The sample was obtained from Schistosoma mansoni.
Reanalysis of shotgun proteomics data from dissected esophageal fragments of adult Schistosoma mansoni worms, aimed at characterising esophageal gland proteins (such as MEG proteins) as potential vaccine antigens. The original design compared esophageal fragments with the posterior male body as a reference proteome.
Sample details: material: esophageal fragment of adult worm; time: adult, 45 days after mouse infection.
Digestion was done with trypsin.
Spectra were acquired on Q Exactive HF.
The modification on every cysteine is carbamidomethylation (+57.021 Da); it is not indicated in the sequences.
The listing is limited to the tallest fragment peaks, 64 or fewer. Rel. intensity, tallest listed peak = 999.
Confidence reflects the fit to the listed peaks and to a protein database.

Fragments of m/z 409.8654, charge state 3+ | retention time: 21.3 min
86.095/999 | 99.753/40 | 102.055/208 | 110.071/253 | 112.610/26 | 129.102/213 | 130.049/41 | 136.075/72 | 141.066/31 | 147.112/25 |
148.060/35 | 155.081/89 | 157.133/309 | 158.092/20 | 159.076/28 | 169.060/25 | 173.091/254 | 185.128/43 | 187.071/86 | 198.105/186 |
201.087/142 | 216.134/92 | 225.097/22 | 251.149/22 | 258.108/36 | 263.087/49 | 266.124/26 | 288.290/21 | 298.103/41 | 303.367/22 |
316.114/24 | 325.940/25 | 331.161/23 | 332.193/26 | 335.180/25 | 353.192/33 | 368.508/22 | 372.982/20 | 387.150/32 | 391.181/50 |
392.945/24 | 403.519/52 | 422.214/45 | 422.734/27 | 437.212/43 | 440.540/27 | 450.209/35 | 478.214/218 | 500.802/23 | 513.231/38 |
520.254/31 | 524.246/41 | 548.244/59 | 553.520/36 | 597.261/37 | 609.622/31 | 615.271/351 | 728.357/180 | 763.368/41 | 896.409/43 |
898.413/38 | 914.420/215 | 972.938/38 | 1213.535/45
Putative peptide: LAEGEIHSKDE, probability 0.99
PTMs: none | Calculated mass: 1226.5779 Da | Precursor mass error: -2.9 ppm | Share of listed intensity explained: 73% | Bonds covered: 8 of 10 | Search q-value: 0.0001 | Taxon: Schistosoma mansoni | Observed mass: 1226.574 Da | Residues whose order the peaks leave open: L1-A2, G4-E5
Marked peaks:
148.060	y1
263.087	y2
391.181	y3
478.214	y4
615.271	y5
728.357	y6
914.420	y8
185.128	b2
130.049	y1-H2O
597.261	y5-H2O
896.409	y8-H2O
513.231	y9-H2O 2+
157.133	a2
159.076	int(EG-CO)
169.060	int(EG-H2O)
173.091	int(AE-CO)
187.071	int(EG)
201.087	int(AE)
216.134	int(SK)
225.097	int(HS)
251.149	int(IH)
258.108	int(AEG)
298.103	int(EGE-H2O)
316.114	int(EGE)
331.161	int(SKD)
335.180	int(HSK-H2O)
353.192	int(HSK)
387.150	int(AEGE)
437.212	int(GEIH)
86.095	imm. L/I
102.055	imm. E
110.071	imm. H